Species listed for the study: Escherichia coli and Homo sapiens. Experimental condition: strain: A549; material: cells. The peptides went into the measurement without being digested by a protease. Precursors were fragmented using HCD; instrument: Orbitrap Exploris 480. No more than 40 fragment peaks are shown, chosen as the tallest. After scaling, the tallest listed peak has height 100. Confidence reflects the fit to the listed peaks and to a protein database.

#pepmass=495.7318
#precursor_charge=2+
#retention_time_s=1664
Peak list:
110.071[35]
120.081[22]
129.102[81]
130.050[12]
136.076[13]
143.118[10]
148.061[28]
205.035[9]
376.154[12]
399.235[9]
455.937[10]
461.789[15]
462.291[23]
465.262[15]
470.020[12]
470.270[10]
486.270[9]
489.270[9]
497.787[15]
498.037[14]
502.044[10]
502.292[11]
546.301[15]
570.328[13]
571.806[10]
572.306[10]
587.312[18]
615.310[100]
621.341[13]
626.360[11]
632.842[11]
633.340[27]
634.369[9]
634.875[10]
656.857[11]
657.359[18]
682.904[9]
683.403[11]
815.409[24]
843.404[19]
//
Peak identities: 130.05 -> y1-H2O; 148.06 -> y1; 376.15 -> y3; 399.24 -> b3; 486.27 -> b4; 587.31 -> a5; 615.31 -> b5; 815.41 -> a7; 843.40 -> b7
What it could be:
* RELSEPME [probable]
Calculated mass: 989.4488 Da
Matched intensity: 32%
From protein: Transcription factor p65 (RELA, Q04206)
Organism: Homo sapiens